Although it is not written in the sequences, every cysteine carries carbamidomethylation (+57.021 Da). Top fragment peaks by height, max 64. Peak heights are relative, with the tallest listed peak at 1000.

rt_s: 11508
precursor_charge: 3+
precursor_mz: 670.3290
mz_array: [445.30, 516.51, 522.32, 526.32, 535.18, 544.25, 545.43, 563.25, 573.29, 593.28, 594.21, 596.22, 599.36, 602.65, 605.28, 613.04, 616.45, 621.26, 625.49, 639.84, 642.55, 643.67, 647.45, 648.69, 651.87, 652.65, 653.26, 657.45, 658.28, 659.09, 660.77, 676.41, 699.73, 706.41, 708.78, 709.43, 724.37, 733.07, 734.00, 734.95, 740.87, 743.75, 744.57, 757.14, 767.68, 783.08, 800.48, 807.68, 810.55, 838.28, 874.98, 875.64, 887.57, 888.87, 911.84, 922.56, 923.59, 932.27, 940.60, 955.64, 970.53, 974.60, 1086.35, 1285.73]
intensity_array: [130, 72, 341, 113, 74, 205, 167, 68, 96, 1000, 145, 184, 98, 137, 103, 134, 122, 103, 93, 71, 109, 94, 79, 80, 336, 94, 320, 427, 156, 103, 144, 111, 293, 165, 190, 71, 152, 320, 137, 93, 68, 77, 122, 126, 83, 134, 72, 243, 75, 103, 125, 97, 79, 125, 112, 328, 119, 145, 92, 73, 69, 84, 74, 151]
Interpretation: DAEEVISQTIDTIADM(+15.99)IK with an M+1 precursor (0.85); or anything else (0.15)
Protein's organism: Sus scrofa
Peak labels:
522.32,y_4
593.28,y_5
706.41,y_6
807.68,y_7
922.56,y_8
676.41,y_12++
733.07,y_13++
911.84,y_16++
445.30,b_4
544.25,b_5
657.45,b_6
651.87,b_12++
708.78,b_13++
874.98,b_16++
526.32,b_5-H2O
955.64,b_9-H2O
594.21,y_5 isotope
658.28,b_6 isotope
923.59,y_8 isotope

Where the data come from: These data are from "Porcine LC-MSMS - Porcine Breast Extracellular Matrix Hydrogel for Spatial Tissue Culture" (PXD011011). Sample source (organism): Sus scrofa domesticus. Sample conditions: material: decellularized breast fatty tissue extracellular matrix. Peptides were produced with trypsin as the protease. Acquisition instrument: LTQ Orbitrap Elite. Fragment tolerance: 0.5 m/z.